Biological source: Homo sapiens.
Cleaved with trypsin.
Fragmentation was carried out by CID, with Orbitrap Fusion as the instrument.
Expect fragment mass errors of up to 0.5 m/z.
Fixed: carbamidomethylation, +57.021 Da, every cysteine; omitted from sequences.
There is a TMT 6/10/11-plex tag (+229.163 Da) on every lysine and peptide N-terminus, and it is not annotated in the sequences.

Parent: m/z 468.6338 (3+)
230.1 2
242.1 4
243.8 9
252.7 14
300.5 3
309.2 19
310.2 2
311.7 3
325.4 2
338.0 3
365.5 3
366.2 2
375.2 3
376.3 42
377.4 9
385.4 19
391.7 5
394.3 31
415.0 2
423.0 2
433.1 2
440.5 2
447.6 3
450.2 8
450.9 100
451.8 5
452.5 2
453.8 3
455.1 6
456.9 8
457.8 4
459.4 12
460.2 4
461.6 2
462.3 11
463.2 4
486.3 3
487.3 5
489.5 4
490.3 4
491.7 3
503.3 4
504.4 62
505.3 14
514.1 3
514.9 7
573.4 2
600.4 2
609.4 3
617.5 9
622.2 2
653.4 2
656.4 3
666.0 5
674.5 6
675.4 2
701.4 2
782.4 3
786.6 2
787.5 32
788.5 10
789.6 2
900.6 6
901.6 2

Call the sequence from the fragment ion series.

Charge 3+ and m/z 468.6338 put the neutral mass of the precursor at 1402.880 Da.

y series, reading in from the C-terminus, initial value water plus a proton (19.018):
y1 376.3: +357.3 = K(+229.16)
y2 504.4: +128.1 = Q
y3 617.5: +113.1 = L/I
What remains between the final y ion and the whole peptide (MH+)? 786.4 = a gap, not read here

The b ions, taken from the N-terminus, build up from a proton (1.007):
b? 573.4: +572.4 = a gap, not read here
b? 674.5: +101.1 = T
b? 787.5: +113.0 = L/I
b? 900.6: +113.1 = L/I
Delta mass, final b ion to full peptide (MH+ minus water): 485.3 = a gap consistent with K(+229.16) + Q

Reading, N- to C-terminus: <gap 572.4>TLLQK (unresolved stretches are given as masses). Leu and Ile weigh the same, so both are written L.

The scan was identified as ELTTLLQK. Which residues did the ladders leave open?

572.4 Da is [+229.1629]-ELT, whose residues add up to 572.337.
Calculated mass 1402.880 Da; observed 1402.880 Da.

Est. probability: 0.98
Marked peaks:
252.7: y2^2
309.2: y3^2
376.3: y1
377.4: y1 M+1
385.4: b5-H2O^2
394.3: b5^2
450.9: b6^2
486.3: y2-H2O
487.3: y2-NH3
504.4: y2
505.3: y2 M+1
573.4: b3
617.5: y3
674.5: b4
675.4: b4 M+1
787.5: b5
788.5: b5 M+1
900.6: b6
901.6: b6 M+1